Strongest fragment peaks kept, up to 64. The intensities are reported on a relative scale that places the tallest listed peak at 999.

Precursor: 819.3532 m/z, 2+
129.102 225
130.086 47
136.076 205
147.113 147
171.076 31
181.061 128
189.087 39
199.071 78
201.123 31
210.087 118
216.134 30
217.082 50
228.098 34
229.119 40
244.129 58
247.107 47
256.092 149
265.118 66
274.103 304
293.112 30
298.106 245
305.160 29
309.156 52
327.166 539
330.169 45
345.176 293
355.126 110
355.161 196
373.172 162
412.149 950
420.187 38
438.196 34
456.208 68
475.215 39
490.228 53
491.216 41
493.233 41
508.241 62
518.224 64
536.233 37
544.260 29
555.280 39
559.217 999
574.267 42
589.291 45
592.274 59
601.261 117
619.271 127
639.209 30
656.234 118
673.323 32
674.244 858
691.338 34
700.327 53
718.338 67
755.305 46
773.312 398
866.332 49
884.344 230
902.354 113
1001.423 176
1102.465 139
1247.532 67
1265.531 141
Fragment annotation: 129.102 y1-H2O; 130.086 y1-NH3; 136.076 immonium Y; 147.113 y1; 189.087 a2; 199.071 b2-H2O; 201.123 TV internal; 217.082 b2; 229.119 VE internal; 244.129 SGV internal; 247.107 YT-H2O internal; 256.092 b3-H2O; 265.118 YT internal; 274.103 b3; 298.106 y2; 345.176 a4; 355.126 y3; 355.161 b4-H2O; 373.172 b4; 412.149 y4; 491.216 EVDF internal; 508.241 a5; 518.224 b5-H2O; 536.233 b5; 559.217 y5; 619.271 b6-H2O; 656.234 y6-H2O; 674.244 y6; 718.338 b7-H2O; 755.305 y7-H2O; 773.312 y7; 884.344 y8-H2O; 902.354 y8; 1001.423 y9; 1102.465 y10; 1247.532 y11-H2O; 1265.531 y11
Potential peptides:
1. ESGVYTVEVDFGGC(triox)K | high
Modified residues: trioxidation on C14
Chemical formula: C69H104N16O28S
Intensity explained: 79%
Backbone bonds with an ion: 13 of 14
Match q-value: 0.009
Protein's organism: Flavobacterium johnsoniae
Precursor neutral mass: 1636.692 Da

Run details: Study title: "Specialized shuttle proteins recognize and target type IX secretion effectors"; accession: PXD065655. Sample from Flavobacterium johnsoniae. Recorded for this sample: strain: CJ1827 (streptomycin-resistant derivative of ATCC 17061); material: cell lysate; medium: Casitone Yeast Extract (CYE); extract: anti-GFP co-immunoprecipitation after DSSO cross-linking. Digest: trypsin. Source instrument: Q Exactive Plus. Note that fragments of known charge are reported as if singly charged.